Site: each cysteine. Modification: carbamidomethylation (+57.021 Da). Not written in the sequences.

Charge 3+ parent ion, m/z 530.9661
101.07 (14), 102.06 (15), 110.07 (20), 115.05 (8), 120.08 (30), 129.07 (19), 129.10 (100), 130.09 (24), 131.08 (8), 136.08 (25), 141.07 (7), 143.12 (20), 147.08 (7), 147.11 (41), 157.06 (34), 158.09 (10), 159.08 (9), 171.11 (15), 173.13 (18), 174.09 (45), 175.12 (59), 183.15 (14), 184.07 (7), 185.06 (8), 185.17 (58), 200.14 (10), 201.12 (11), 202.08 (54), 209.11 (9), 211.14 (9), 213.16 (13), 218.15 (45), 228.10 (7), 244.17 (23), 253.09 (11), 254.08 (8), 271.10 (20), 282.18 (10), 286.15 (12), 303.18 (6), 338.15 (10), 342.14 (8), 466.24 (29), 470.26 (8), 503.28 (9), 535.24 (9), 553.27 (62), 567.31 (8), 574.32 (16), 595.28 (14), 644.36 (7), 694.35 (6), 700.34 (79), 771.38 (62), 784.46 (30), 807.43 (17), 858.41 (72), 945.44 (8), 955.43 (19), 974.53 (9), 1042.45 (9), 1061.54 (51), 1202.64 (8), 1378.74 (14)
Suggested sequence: IVKEAHEPLAVADAK
Estimated probability: 90%
Formula: C71H119N19O22
Precursor error: -0.8 ppm
Matched intensity: 32%
Cleavages seen: 6 of 14
Organism: Homo sapiens
Neutral mass: 1589.876 Da
Annotated peaks:
imm. E: 102.06
imm. H: 110.07
y1-H2O: 129.10
y1-NH3: 130.09
y1: 147.11
a2: 185.17
y2-H2O: 200.14
y2-NH3: 201.12
b2: 213.16
y2: 218.15
internal PLA: 282.18
internal EAH: 338.15
internal KEAH: 466.24
y5: 503.28
y6: 574.32
y8: 784.46
y13: 1378.74

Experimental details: organism=Homo sapiens. The enzyme used for digestion was trypsin. Instrument | Q Exactive. Fragment peaks have been charge-reduced to 1+ wherever their charge could be determined.